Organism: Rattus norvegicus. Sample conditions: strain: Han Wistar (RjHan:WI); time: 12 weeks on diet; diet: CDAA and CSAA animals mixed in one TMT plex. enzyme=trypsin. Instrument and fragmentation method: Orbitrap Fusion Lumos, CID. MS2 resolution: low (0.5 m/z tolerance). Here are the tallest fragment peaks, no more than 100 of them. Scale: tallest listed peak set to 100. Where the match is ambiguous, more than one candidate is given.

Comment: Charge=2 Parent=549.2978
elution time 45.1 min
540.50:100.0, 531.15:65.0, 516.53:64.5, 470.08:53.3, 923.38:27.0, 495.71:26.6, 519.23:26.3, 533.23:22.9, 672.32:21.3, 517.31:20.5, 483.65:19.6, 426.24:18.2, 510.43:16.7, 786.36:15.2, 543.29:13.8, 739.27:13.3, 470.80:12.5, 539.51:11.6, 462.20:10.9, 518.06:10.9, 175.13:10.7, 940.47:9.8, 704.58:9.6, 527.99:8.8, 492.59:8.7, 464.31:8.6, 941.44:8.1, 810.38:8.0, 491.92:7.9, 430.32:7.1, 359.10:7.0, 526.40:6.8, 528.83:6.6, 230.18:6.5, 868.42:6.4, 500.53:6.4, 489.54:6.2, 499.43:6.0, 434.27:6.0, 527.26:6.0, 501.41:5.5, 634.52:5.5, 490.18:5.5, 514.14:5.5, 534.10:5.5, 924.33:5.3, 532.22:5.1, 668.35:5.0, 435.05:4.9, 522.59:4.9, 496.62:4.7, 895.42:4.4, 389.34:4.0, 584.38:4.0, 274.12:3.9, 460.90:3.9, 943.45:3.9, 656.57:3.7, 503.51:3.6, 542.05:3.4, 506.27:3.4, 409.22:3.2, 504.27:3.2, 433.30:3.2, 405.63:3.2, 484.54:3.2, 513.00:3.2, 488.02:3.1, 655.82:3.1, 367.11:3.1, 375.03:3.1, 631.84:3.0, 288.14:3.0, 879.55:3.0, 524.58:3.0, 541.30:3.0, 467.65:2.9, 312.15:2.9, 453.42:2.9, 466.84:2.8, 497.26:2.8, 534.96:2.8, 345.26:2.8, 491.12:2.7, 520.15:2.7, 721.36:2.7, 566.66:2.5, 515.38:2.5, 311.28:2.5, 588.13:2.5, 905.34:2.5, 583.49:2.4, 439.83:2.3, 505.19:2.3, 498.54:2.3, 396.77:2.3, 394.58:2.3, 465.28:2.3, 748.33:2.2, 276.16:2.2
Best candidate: (tmt)-EAIENHR
Match confidence: almost certain
Formula: C43[13C]4H77N14[15N]O15; Calculated mass: 1096.5828 Da; Error: -1.6 ppm; Share of listed intensity explained: 27%; Protein: tRNA 4-demethylwyosine synthase (AdoMet-dependent) (Tyw1, A0ABZ3NNP0); Species: Rattus norvegicus
Peaks accounted for: precursor-H2O++ at 540.50 | b6 at 923.38 | b4 at 672.32 | y3 at 426.24 | b5 at 786.36 | b3 at 543.29 | y6 at 739.27 | b6++ at 462.20 | y1 at 175.13 | b1 at 359.10 | b6 M+1 at 924.33 | y5 at 668.35 | y2 at 312.15 | y6-H2O at 721.36